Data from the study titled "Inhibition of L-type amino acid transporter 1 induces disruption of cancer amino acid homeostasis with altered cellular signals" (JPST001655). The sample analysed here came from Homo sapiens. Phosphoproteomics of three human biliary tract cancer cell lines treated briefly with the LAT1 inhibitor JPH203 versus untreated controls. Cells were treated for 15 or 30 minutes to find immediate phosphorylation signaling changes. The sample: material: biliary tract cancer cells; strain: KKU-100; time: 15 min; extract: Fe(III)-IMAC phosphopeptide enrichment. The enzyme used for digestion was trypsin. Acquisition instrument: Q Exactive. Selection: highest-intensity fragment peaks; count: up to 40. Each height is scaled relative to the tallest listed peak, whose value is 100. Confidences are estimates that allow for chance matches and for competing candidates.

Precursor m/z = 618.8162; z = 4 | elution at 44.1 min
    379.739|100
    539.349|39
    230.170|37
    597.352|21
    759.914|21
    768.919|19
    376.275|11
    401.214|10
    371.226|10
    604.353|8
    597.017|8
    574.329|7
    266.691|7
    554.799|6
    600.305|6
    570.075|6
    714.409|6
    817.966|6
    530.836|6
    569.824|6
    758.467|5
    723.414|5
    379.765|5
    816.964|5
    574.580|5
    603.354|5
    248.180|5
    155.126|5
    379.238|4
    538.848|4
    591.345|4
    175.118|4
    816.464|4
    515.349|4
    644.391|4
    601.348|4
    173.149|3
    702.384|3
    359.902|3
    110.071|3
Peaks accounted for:
* 230.170 = tag ion
* 266.691 = y2++
* 371.226 = y4-NH3++
* 376.275 = y1
* 379.739 = y4++
* 515.349 = y2-NH3
* 539.349 = b6-H3PO4++
* 600.305 = y8-H3PO4++
* 644.391 = y3-NH3
* 758.467 = y4
Putative peptide: [TMT6plex]-GK[TMT6plex]RPPT[Phospho]PC[Carbamidomethyl]S[Phospho]DPERK[TMT6plex]
Chance of being right: 90%
Mods: a TMT 6/10/11-plex tag on the N-terminus, a TMT 6/10/11-plex tag on K2, phosphorylation on T6, carbamidomethylation on C8, phosphorylation on S9 and a TMT 6/10/11-plex tag on K14
Chemical formula: C91[13C]12H175N26[15N]3O34P2S
Monoisotopic mass: 2471.2366 Da
Matched intensity: 52%
Bonds covered: 3 of 13
Source protein: HIRA-interacting protein 3 (HIRIP3, Q9BW71)
Position in protein: 79-92
Protein's organism: Homo sapiens